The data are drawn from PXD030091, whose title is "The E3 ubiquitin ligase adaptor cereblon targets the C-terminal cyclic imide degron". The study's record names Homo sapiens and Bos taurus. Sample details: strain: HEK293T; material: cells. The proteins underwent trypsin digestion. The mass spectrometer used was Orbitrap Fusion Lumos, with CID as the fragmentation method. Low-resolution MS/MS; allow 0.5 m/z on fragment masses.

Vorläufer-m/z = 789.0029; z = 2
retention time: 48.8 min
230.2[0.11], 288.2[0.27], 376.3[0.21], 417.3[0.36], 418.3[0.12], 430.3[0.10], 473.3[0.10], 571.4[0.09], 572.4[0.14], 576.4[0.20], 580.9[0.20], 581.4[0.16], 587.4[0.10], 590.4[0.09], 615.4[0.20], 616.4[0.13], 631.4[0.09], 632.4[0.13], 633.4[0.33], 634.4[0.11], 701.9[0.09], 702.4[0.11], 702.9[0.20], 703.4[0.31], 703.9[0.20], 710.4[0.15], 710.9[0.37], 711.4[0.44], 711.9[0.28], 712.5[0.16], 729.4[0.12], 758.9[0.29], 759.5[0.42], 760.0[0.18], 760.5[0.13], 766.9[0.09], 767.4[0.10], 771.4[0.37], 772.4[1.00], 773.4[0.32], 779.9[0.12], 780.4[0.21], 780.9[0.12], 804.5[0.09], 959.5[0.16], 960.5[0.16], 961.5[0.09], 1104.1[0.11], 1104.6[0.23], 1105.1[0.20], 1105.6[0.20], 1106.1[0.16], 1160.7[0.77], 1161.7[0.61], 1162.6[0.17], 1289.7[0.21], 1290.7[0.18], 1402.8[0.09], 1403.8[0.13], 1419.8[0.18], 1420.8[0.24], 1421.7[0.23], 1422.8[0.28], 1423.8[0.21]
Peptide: (tmt)-K(tmt)K(tmt)TDELR
Confidence: fairly confident, 90%
Modifications: a TMT 6/10/11-plex tag on the N-terminus, a TMT 6/10/11-plex tag on K1 and a TMT 6/10/11-plex tag on K2 | Precursor mass error: -0.3 ppm | Bonds covered: 5 of 6 | Observed mass: 1575.991 Da
Fragment assignments:
230.2[0.11] <none>, 288.2[0.27] <y2>, 376.3[0.21] <none>, 417.3[0.36] <y3>, 418.3[0.12] <y3 M+1>, 430.3[0.10] <none>, 473.3[0.10] <none>, 571.4[0.09] <none>, 572.4[0.14] <none>, 576.4[0.20] <none>, 580.9[0.20] <b4^2>, 581.4[0.16] <none>, 587.4[0.10] <b1>, 590.4[0.09] <none>, 615.4[0.20] <y5-H2O>, 616.4[0.13] <none>, 631.4[0.09] <none>, 632.4[0.13] <none>, 633.4[0.33] <y5>, 634.4[0.11] <y5 M+1>, 701.9[0.09] <b6^2>, 702.4[0.11] <none>, 702.9[0.20] <none>, 703.4[0.31] <none>, 703.9[0.20] <none>, 710.4[0.15] <none>, 710.9[0.37] <none>, 711.4[0.44] <none>, 711.9[0.28] <none>, 712.5[0.16] <none>, 729.4[0.12] <none>, 758.9[0.29] <none>, 759.5[0.42] <none>, 760.0[0.18] <none>, 760.5[0.13] <none>, 766.9[0.09] <none>, 767.4[0.10] <none>, 771.4[0.37] <none>, 772.4[1.00] <none>, 773.4[0.32] <none>, 779.9[0.12] <p-H2O^2>, 780.4[0.21] <none>, 780.9[0.12] <none>, 804.5[0.09] <none>, 959.5[0.16] <none>, 960.5[0.16] <none>, 961.5[0.09] <none>, 1104.1[0.11] <none>, 1104.6[0.23] <none>, 1105.1[0.20] <none>, 1105.6[0.20] <none>, 1106.1[0.16] <none>, 1160.7[0.77] <b4>, 1161.7[0.61] <b4 M+1>, 1162.6[0.17] <none>, 1289.7[0.21] <b5>, 1290.7[0.18] <b5 M+1>, 1402.8[0.09] <b6>, 1403.8[0.13] <none>, 1419.8[0.18] <none>, 1420.8[0.24] <none>, 1421.7[0.23] <none>, 1422.8[0.28] <none>, 1423.8[0.21] <none>